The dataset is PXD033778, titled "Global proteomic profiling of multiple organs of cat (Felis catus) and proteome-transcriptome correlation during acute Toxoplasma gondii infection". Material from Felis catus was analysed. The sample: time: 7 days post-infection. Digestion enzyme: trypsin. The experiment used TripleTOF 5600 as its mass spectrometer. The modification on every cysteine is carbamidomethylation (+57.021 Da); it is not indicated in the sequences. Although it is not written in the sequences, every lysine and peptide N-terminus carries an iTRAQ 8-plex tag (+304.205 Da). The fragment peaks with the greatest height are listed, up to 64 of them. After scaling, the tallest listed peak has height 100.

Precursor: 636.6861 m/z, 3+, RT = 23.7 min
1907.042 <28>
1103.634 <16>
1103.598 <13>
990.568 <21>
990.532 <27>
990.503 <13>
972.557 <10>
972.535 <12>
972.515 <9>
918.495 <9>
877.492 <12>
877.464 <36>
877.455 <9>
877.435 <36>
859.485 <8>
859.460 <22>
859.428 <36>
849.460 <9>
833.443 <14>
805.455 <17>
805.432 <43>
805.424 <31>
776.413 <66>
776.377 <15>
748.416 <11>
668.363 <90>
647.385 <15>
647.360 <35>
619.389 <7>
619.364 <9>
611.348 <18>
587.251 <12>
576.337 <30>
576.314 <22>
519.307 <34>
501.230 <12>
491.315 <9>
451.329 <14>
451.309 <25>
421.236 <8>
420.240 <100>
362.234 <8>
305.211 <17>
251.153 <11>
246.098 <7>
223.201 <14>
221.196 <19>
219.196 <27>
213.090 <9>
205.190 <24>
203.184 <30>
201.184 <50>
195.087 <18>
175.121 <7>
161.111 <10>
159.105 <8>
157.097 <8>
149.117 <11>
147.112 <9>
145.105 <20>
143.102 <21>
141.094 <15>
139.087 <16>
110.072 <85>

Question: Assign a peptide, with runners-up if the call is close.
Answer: {"DVGAETLLHGCK": 0.99}

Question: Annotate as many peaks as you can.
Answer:
imm(H)	110.072
int. VG	157.097
int. HG	195.087
whole tag	305.211
b1+	420.240
a2+	491.315
b2+	519.307
b3+	576.337
y2+	611.348
b4+	647.360
y3+	668.363
a5+	748.416
b5+	776.413
y4+	805.432
a6+	849.460
b6-H2O+	859.460
b6+	877.455
y5+	918.495
b7-H2O+	972.535
b7+	990.532
b8+	1103.634

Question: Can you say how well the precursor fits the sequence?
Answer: Taking 636.6871 as the calculated m/z, the error equals -1.6 ppm.